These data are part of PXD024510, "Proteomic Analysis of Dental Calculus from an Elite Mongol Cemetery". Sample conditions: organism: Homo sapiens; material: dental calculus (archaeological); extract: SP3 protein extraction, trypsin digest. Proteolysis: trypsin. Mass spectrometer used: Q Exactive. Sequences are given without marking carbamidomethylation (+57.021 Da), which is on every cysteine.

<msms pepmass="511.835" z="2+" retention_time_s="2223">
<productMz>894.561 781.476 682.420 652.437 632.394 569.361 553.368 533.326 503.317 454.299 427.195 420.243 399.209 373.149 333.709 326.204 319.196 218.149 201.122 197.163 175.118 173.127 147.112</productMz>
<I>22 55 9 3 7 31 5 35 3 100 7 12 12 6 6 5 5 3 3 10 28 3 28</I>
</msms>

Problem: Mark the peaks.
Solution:
* 147.11 = y1+
* 333.71 = b6++
* 454.30 = y4+
* 503.32 = precursor-NH3++
* 553.37 = y5+
* 569.36 = b5+
* 652.44 = y6+
* 781.48 = y7+
* 894.56 = y8+

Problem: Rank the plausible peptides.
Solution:
1. KIEVVPPIK (confidence 0.99)

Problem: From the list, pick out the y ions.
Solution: y1, y4, y5, y6, y7 and y8.

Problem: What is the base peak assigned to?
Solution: For m/z 454.299, the assignment is y4+: the last 4 residues (PPIK), charge 1+.